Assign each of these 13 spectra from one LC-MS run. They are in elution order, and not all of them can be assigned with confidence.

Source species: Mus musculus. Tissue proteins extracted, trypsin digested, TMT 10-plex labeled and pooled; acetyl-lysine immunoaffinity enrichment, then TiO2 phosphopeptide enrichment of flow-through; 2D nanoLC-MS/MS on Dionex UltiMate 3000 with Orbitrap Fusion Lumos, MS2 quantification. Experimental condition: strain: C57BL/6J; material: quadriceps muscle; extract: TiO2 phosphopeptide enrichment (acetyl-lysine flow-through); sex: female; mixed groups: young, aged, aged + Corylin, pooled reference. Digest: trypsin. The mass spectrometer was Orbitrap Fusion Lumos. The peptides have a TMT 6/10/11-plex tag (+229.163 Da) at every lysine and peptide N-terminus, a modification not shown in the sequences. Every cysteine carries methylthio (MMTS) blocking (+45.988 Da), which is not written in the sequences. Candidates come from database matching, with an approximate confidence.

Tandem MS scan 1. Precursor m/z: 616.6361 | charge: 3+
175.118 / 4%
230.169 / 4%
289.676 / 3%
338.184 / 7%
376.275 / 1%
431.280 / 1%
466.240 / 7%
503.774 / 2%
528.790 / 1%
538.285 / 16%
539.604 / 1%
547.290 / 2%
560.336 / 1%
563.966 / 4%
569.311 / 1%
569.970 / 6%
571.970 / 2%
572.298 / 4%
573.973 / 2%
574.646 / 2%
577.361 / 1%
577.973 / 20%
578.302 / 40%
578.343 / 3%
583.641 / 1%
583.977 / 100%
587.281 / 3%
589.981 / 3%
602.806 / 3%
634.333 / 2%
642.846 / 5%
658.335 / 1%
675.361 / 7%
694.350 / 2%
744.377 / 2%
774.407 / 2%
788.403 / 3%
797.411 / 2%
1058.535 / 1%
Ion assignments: y1 +R = 175.118; y4 +GYA = 466.240; y6 +LD = 694.350; y9 2+ +GVR = 503.774; b3 +SRS = 560.336; b4 +N[Deamidated] = 675.361; b4 2+ = 338.184; y10-H3PO4 2+ = 538.285; b4-NH3 = 658.335; b5-H3PO4 = 744.377; b8-H3PO4 2+ = 528.790; b10-H3PO4 2+ = 642.846; b13-H3PO4 2+ = 788.403; parent-H3PO4 3+ = 583.977; whole tag = 230.169
Call: SRSN[Deamidated]S[Phospho]GVRLDGYAR
Confidence: 80%

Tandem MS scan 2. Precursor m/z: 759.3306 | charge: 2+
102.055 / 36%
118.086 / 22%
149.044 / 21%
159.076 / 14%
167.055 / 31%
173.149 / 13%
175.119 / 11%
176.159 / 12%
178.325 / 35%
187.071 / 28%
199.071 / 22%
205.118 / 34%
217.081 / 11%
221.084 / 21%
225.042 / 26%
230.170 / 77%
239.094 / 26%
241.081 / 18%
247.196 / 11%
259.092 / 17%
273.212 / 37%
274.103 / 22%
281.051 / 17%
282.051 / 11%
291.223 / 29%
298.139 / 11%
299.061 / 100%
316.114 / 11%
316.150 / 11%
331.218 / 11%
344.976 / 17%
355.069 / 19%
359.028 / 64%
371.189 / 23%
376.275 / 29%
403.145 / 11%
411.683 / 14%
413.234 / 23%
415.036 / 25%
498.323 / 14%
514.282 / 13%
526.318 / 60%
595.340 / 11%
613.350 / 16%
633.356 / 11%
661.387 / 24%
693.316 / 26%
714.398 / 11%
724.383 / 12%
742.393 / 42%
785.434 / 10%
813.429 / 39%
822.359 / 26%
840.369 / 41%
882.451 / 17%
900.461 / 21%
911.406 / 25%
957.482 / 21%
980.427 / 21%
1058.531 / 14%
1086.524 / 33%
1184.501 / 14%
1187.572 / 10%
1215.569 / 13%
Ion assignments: y1 +V = 118.086; y2 +S = 205.118; b6 = 840.369; b7 +A = 911.406; b10 +SGE = 1184.501; y3-H2O = 316.150; b3-H3PO4 = 413.234; b4-H3PO4 = 526.318; b5-H3PO4 = 613.350; b5-H2O = 693.316; b6-H3PO4 = 742.393; b6-H2O = 822.359; b7-H3PO4 = 813.429; b8-H3PO4 = 900.461; b8-H2O = 980.427; b9-H3PO4 = 957.482; b10-H3PO4 = 1086.524; b11-H3PO4 = 1215.569; int. SGE = 274.103; int. GEE = 316.114; int. SGEE = 403.145; imm(E) = 102.055; whole tag = 230.170
Call: GGS[Phospho]ISEASGEESV
Confidence: 99%

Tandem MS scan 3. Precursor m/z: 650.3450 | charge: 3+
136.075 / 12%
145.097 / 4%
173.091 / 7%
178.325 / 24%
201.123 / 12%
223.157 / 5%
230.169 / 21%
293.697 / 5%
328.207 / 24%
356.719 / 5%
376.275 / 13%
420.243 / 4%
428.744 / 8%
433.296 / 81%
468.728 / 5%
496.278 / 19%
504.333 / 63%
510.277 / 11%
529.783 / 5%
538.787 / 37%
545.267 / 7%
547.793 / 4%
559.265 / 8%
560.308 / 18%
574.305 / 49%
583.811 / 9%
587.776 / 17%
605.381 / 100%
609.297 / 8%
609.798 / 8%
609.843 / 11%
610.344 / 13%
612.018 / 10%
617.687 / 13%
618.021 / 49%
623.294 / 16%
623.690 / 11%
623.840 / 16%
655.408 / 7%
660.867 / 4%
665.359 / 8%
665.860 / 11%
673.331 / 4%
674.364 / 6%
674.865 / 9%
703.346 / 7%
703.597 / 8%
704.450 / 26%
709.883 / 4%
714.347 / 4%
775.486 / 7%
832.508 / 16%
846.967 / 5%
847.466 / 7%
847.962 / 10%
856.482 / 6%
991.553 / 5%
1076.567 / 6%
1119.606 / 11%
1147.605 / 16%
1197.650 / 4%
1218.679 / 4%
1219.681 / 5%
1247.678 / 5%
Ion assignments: y1 +K = 376.275; y2 +G = 433.296; y3 +A = 504.333; y4 +T = 605.381; y5 +V = 704.450; y6 +A = 775.486; y7 +G = 832.508; b3 2+ +RSL = 293.697; b8 2+ = 559.265; b9 2+ +G = 587.776; b10 2+ +A = 623.294; b4-H3PO4 = 655.408; b4-H3PO4 2+ = 328.207; b5-H3PO4 2+ = 356.719; b7-H3PO4 = 856.482; b7-H3PO4 2+ = 428.744; b7-H2O 2+ = 468.728; b8-H3PO4 2+ = 510.277; b9-H3PO4 = 1076.567; b9-H3PO4 2+ = 538.787; b10-H3PO4 = 1147.605; b10-H3PO4 2+ = 574.305; b11-H3PO4 2+ = 623.840; b12-H3PO4 2+ = 674.364; b12-H2O 2+ = 714.347; b13-H3PO4 2+ = 709.883; parent-H3PO4 3+ = 617.687; int. TA-CO = 145.097; int. TA = 173.091; int. SL = 201.123; imm(Y) = 136.075; whole tag = 230.169; b12-H3PO4 2+ isotope = 674.865
Call: RSLS[Phospho]GSGYGAVTAGK
Confidence: 95%

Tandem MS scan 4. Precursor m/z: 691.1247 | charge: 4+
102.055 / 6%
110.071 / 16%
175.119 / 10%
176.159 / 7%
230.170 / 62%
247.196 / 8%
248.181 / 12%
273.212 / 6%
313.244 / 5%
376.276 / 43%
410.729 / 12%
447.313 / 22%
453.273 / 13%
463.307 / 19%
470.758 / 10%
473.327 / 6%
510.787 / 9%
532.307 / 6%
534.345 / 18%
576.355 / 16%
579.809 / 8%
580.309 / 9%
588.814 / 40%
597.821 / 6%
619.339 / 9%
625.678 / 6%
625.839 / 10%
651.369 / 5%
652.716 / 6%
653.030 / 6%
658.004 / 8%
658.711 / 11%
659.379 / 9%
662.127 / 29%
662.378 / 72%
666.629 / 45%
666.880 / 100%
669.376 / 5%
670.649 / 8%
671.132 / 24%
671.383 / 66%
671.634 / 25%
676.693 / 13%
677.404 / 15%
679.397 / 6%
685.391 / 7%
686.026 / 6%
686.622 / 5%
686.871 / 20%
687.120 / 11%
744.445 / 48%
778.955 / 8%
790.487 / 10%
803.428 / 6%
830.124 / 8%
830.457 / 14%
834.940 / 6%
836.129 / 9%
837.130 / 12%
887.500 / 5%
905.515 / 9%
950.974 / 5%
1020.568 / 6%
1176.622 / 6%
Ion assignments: y1 +K = 376.276; y2 +A = 447.313; y3 +Q[Deamidated] = 576.355; b5 2+ = 410.729; b7 +IS = 1020.568; b7 2+ = 510.787; b9 2+ +SS = 597.821; y6-H3PO4 = 887.500; y10-H3PO4 2+ = 778.955; b2-NH3 = 532.307; b5-NH3 = 803.428; b9-H2O = 1176.622; b9-H2O 2+ = 588.814; parent-H3PO4 4+ = 666.629; parent-H2O 4+ = 686.622; parent-NH3 4+ = 686.871; whole tag = 230.170; parent-H3PO4 4+ isotope = 666.880; parent-NH3 4+ isotope = 687.120
Call: RYPSSISSSPQKDLT[Phospho]Q[Deamidated]AK
Confidence: 60%
Not ruled out: RYPSSISSS[Phospho]PQKDLTQAK isolated at M+1 10%

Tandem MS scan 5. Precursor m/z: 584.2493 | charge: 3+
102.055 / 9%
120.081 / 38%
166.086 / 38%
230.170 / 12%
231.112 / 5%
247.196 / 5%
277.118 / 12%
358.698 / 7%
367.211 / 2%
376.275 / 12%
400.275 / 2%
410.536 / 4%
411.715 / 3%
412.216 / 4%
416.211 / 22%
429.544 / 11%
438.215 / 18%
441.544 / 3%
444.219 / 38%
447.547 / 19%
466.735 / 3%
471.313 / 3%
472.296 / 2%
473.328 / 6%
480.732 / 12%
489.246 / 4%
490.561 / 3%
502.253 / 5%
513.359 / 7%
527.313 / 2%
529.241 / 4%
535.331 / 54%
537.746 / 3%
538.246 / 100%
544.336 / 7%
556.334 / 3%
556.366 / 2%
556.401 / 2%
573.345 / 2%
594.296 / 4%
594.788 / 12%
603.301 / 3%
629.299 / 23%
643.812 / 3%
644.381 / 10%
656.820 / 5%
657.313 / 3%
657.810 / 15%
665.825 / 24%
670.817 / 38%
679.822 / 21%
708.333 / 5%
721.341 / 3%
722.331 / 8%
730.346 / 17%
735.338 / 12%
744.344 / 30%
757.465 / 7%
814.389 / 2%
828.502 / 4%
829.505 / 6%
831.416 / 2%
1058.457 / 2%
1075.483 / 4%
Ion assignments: y1 +F = 166.086; b3 +ASR = 544.336; b5 2+ +GD = 358.698; b6 +D = 831.416; b6 2+ = 416.211; b7 2+ +E = 480.732; b8 +D = 1075.483; b8 2+ = 538.246; b9 2+ +I = 594.788; y2-H2O = 277.118; b3-NH3 = 527.313; b6-NH3 = 814.389; b8-NH3 = 1058.457; b8-H2O 2+ = 529.241; b10-H3PO4 2+ = 629.299; b11-H3PO4 2+ = 679.822; b12-H3PO4 2+ = 744.344; imm(E) = 102.055; imm(F) = 120.081; whole tag = 230.170
Call: ASRGDDEDIS[Phospho]TEF
Confidence: 95%

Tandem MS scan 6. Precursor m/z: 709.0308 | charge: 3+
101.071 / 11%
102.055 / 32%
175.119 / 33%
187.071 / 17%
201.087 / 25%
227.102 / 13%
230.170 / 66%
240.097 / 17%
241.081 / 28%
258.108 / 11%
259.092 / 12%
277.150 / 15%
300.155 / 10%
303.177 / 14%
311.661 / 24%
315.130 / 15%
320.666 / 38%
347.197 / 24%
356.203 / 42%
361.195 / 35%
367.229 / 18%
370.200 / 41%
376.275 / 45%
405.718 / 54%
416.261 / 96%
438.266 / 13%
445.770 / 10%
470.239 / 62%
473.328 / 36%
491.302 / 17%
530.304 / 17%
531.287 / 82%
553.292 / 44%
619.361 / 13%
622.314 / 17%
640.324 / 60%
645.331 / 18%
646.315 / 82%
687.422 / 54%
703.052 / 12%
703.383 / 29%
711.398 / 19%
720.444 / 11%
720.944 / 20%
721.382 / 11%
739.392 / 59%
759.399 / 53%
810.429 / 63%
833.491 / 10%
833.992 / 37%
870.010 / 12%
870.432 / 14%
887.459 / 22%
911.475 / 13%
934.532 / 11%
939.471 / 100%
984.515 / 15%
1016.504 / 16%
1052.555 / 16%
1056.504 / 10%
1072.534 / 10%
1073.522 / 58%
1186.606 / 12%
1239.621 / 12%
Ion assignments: y1 +R = 175.119; y2 +Q = 303.177; y3 +L = 416.261; y4 +N[Deamidated] = 531.287; y5 +D = 646.315; y6 +I = 759.399; y7 +Q = 887.459; y8 +E = 1016.504; y9 +G = 1073.522; y10 +L = 1186.606; b1 +H = 367.229; b2 +A = 438.266; b3 +D = 553.292; b3 2+ = 277.150; b4 +S = 640.324; b4 2+ = 320.666; b5 +V = 739.392; b5 2+ = 370.200; b6 +A = 810.429; b6 2+ = 405.718; b7 +E = 939.471; b7 2+ = 470.239; b8 +L = 1052.555; y7-NH3 = 870.432; y9-NH3 = 1056.504; b4-H2O = 622.314; b4-H2O 2+ = 311.661; b5-H2O = 721.382; b5-H2O 2+ = 361.195; a5 = 711.398; a7 = 911.475; int. AD = 187.071; int. AE = 201.087; int. EQ-H2O = 240.097; int. EQ = 258.108; int. VAE = 300.155; int. GEQ = 315.130; imm(Q) = 101.071; imm(E) = 102.055; whole tag = 230.170
Call: HADSVAELGEQIDN[Deamidated]LQR
Confidence: 98%

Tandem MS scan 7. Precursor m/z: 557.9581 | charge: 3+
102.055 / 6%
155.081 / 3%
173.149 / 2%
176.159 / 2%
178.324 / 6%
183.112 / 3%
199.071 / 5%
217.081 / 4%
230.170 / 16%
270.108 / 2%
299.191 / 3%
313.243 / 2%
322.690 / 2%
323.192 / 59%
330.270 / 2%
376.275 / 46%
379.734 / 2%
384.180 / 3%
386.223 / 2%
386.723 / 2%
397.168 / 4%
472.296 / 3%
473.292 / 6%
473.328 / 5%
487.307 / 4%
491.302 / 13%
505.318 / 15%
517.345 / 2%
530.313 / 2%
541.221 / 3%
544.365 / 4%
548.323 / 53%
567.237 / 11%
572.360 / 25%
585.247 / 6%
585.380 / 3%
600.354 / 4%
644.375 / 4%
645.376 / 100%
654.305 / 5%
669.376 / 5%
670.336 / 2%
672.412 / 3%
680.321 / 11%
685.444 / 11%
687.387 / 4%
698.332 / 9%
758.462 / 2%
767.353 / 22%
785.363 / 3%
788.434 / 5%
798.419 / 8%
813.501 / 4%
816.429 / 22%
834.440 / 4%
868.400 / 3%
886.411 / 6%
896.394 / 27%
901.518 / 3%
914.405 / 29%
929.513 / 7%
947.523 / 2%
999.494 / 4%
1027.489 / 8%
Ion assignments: y1 +K = 376.275; y2 +D = 491.302; y3 +G = 548.323; y4 +P = 645.376; y4 2+ = 323.192; y5 +L = 758.462; y5 2+ = 379.734; b1 +S[Phospho] = 397.168; b3 +ST = 585.247; b4 +L = 698.332; b5 +S = 785.363; b6 +Q[Deamidated] = 914.405; b7 +L = 1027.489; y2-H2O = 473.292; y3-H2O = 530.313; b2-H3PO4 = 386.223; b3-H2O = 567.237; b4-H3PO4 = 600.354; b4-H2O = 680.321; b5-H3PO4 = 687.387; b5-H2O = 767.353; b6-H3PO4 = 816.429; b6-H2O = 896.394; b7-H3PO4 = 929.513; a4 = 670.336; a6 = 886.411; a7 = 999.494; int. PG = 155.081; int. SQ[Deamidated]-H2O = 199.071; int. SQ[Deamidated] = 217.081; int. PGD = 270.108; whole tag = 230.170
Call: S[Phospho]STLSQ[Deamidated]LPGDK
Confidence: 90%

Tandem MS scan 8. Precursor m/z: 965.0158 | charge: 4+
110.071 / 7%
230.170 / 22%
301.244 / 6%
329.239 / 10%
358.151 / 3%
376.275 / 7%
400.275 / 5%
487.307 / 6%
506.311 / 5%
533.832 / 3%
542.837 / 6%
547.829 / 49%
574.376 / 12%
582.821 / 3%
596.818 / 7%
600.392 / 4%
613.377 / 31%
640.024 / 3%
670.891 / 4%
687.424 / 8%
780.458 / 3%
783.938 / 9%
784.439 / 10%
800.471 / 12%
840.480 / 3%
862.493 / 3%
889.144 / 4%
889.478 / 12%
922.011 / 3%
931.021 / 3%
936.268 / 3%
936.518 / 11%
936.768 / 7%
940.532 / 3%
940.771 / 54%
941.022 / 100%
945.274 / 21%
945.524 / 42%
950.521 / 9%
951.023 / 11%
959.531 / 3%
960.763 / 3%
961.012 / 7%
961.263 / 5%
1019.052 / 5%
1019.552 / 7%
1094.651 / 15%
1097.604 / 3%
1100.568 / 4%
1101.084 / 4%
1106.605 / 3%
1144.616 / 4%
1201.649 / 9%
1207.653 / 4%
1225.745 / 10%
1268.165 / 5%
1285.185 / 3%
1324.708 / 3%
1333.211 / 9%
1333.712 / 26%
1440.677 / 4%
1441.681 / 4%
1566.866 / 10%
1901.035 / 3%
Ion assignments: y1 +K = 376.275; y3 +PT = 574.376; y5 +PE = 800.471; y9 = 1225.745; y9 2+ = 613.377; y10 2+ +N[Deamidated] = 670.891; y12 +PE = 1566.866; y12 2+ = 783.938; y13 2+ +L = 840.480; b1 +V = 329.239; b2 +A = 400.275; b3 +S = 487.307; b4 +L = 600.392; b5 +S = 687.424; b8 2+ +PAR = 506.311; b9-H2O = 1094.651; b9-H2O 2+ = 547.829; b14-H2O 2+ = 780.458; b17-NH3 2+ = 959.531; a1 = 301.244; parent-NH3 4+ = 960.763; int. YHG = 358.151; imm(H) = 110.071; whole tag = 230.170; y12 2+ isotope = 784.439; parent-NH3 4+ isotope = 961.012; parent-NH3 4+ 2nd isotope = 961.263
Call: VASLSPARTPPASLYHGY[Phospho]LPEN[Deamidated]GVLRPEPTK
Confidence: 85%

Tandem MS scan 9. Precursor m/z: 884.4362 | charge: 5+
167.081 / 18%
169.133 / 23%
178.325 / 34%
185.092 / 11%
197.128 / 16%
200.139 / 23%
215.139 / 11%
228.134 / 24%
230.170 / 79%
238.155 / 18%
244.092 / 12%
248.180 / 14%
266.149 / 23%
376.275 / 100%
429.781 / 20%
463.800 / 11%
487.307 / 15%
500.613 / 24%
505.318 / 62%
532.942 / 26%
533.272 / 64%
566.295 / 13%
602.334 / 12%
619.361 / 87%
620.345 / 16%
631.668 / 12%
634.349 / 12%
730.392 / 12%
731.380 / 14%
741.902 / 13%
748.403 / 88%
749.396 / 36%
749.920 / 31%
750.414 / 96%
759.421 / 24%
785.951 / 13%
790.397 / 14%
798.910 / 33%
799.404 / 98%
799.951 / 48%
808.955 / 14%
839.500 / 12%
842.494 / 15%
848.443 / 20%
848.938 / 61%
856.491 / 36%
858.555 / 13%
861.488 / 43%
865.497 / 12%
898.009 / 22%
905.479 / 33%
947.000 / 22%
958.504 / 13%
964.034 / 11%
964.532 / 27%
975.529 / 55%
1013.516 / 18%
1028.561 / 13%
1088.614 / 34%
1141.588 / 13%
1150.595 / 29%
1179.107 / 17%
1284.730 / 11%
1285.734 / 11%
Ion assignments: y1 +K = 376.275; y2 +E = 505.318; y3 +N = 619.361; y4 +E = 748.403; y5 +I = 861.488; y6 +N = 975.529; y7 +L = 1088.614; y9 +PV = 1284.730; b3 +KRN[Deamidated] = 858.555; b3 2+ = 429.781; b9 2+ = 799.404; b9 3+ = 533.272; b10 2+ +V = 848.938; b10 3+ = 566.295; b11 2+ +L = 905.479; y2-H2O = 487.307; y3-NH3 = 602.334; y4-H2O = 730.392; y4-NH3 = 731.380; y6-NH3 = 958.504; b9-H3PO4 2+ = 750.414; b9-H2O 2+ = 790.397; b10-H3PO4 2+ = 799.951; b11-H3PO4 2+ = 856.491; b12-H2O 2+ = 947.000; b13-H3PO4 2+ = 964.034; int. SP-H2O = 167.081; int. PV-CO = 169.133; int. SP = 185.092; int. PV = 197.128; int. LN-CO = 200.139; int. LT = 215.139; int. LN = 228.134; int. QD = 244.092; whole tag = 230.170; y9 isotope = 1285.734
Call: KRN[Deamidated]SLES[Phospho]QDVLTNQEDGPS[Phospho]ISESPVLNIENEK
Confidence: 90%

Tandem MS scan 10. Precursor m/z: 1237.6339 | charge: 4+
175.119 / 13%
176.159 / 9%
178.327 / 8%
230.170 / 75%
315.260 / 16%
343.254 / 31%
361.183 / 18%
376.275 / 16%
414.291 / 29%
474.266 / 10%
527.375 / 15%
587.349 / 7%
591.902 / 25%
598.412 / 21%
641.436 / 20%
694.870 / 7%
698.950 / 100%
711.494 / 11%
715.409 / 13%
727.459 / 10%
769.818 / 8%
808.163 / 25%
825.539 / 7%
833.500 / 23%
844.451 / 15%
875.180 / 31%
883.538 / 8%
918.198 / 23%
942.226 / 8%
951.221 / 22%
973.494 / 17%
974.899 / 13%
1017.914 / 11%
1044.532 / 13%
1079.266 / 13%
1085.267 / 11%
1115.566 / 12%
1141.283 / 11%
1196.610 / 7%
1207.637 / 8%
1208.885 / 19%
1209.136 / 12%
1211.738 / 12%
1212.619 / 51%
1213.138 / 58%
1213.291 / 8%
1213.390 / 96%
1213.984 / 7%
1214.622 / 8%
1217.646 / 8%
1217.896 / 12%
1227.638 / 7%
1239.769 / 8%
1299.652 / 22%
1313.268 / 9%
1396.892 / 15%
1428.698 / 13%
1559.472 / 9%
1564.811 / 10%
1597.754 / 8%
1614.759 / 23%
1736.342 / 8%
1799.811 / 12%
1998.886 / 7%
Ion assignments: y1 +R = 175.119; y3 +GE = 361.183; y4 +L = 474.266; y5 +L = 587.349; y6 +Q = 715.409; y7 +E = 844.451; y8 +E = 973.494; y9 +A = 1044.532; y10 +A = 1115.566; y11 +P = 1212.619; y12 +S = 1299.652; y13 +E = 1428.698; y15 +GE = 1614.759; b1 +I = 343.254; b2 +A = 414.291; b3 +L = 527.375; b4 +A = 598.412; b5 +L = 711.494; b6 +N = 825.539; b7 2+ +K = 591.902; b8 2+ +V = 641.436; b9 +D = 1396.892; b9 2+ = 698.950; b10 2+ +G = 727.459; b12 2+ +PD = 833.500; y19-NH3 = 1998.886; a1 = 315.260; whole tag = 230.170
Call: IALALNKVDGPDVALKDS[Phospho]DQVAQSDGEESPAAEEQLLGER isolated at M+2
Confidence: 60%
Not ruled out: IALALNKVDGPDVALKDSDQVAQS[Phospho]DGEESPAAEEQLLGER isolated at M+2 20%; IALALNKVDGPDVALKDS[Phospho]DQ[Deamidated]VAQSDGEESPAAEEQLLGER isolated at M+1 10%; IALALNKVDGPDVALKDS[Phospho]DQVAQ[Deamidated]SDGEESPAAEEQLLGER isolated at M+1 5%

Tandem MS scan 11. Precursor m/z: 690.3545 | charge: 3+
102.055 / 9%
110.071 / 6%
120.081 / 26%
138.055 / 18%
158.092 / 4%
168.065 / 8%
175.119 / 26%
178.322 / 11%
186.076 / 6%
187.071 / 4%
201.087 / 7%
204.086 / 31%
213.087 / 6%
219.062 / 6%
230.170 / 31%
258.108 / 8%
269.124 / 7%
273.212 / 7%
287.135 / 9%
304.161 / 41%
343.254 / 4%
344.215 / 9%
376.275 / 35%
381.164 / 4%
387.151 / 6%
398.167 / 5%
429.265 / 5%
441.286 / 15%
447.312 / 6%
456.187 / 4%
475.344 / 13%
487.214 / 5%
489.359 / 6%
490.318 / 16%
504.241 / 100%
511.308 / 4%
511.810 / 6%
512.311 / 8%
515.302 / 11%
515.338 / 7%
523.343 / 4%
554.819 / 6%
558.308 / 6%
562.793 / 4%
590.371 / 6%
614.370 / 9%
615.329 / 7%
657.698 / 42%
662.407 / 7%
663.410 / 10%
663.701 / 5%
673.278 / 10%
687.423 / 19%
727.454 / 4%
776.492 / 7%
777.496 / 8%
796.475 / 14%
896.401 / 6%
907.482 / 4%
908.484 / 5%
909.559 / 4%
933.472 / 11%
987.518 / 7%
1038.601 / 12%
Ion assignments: y1 +K = 376.275; y2 +V = 475.344; y3 +D = 590.371; y4 +P = 687.423; y4 2+ = 344.215; y6 +PC = 933.472; b1 +L = 343.254; b3 +GD = 515.302; b4 +V = 614.370; b5 +I = 727.454; b6-H3PO4 = 796.475; b7-H3PO4 = 909.559; b8-H3PO4 = 1038.601; parent-H3PO4 3+ = 657.698; whole tag = 230.170
Call: LGDVIS[Phospho]IQ[Deamidated]PCPDVK
Confidence: 80%
Not ruled out: LGDVIS[Phospho]IQPCPDVK isolated at M+1 10%
The extra dalton could be deamidation or an isotope peak.

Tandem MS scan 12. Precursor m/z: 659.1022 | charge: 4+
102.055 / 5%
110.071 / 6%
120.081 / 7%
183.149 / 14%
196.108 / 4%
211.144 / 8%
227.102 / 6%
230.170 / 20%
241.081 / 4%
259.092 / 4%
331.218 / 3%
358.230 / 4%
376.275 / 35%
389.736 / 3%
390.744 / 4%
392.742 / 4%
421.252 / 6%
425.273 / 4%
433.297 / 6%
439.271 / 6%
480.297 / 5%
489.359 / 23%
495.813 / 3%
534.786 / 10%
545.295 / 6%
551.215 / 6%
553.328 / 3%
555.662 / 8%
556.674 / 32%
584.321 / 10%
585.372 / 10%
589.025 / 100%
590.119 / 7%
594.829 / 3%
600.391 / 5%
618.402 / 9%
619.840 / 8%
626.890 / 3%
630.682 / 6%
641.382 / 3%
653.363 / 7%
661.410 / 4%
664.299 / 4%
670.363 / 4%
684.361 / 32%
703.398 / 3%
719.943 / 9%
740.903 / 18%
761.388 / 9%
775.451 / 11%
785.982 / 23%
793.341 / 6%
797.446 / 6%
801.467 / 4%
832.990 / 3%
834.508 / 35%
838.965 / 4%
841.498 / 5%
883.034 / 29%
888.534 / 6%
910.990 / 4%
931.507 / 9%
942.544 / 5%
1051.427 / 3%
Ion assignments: y1 +K = 376.275; y2 +L = 489.359; y3 +E = 618.402; y4 2+ +P = 358.230; b1 +T = 331.218; b4 +PFQ = 703.398; b6 +VE = 931.507; b7 2+ +H = 534.786; b8 2+ +V = 584.321; b9 2+ +A = 619.840; b10 2+ +Q[Deamidated] = 684.361; b11 2+ +L = 740.903; b12 2+ +L = 797.446; y3-H2O = 600.391; y5-H2O 2+ = 392.742; y6-H2O = 841.498; y6-H2O 2+ = 421.252; y7-H3PO4 = 942.544; b13-H3PO4 2+ = 838.965; b15-H3PO4 2+ = 910.990; imm(E) = 102.055; imm(H) = 110.071; imm(F) = 120.081; whole tag = 230.170
Call: TPFQVEHVAQ[Deamidated]LLT[Phospho]GSPELK
Confidence: 85%

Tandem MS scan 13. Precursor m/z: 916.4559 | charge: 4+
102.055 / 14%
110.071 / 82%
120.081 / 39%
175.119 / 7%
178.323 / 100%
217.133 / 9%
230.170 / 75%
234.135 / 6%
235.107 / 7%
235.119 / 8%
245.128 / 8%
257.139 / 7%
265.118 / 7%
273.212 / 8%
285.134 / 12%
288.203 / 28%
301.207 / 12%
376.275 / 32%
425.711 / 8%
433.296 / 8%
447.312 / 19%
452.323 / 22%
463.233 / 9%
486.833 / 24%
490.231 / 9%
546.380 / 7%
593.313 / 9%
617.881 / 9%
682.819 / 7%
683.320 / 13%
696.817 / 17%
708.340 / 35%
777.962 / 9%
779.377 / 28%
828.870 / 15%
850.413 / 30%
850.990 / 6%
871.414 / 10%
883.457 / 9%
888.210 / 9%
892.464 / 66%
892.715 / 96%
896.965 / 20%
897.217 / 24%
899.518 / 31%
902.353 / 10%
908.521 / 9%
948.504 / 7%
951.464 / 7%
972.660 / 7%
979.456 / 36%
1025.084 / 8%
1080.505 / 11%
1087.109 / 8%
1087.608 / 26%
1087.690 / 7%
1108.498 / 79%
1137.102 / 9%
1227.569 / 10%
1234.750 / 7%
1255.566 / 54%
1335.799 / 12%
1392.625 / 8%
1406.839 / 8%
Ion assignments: y1 +K = 376.275; y2 +A = 447.312; y3 +V = 546.380; y4 2+ +K = 452.323; y12 2+ = 948.504; b1 +A = 301.207; b3 +YE = 593.313; b4 +D = 708.340; b5 +A = 779.377; b6 +A = 850.413; b7 +E = 979.456; b8 +E = 1108.498; b9 +F = 1255.566; b10 +H = 1392.625; b10 2+ = 696.817; y5-H3PO4 = 972.660; y5-H3PO4 2+ = 486.833; y6-H3PO4 = 1087.690; y7-H3PO4 = 1234.750; y7-H3PO4 2+ = 617.881; y8-H3PO4 = 1335.799; y9-H3PO4 = 1406.839; y11-H3PO4 2+ = 850.990; y12-H3PO4 2+ = 899.518; a1 = 273.212; a7 = 951.464; a8 = 1080.505; a9 = 1227.569; int. PF-CO = 217.133; int. HP = 235.119; int. PF = 245.128; int. FH-CO = 257.139; int. FH = 285.134; int. PFFA = 463.233; imm(E) = 102.055; imm(H) = 110.071; imm(F) = 120.081; whole tag = 230.170
Call: AYEDAAEEFHPYIPFFATFDS[Phospho]KVAK isolated at M+2
Confidence: 99%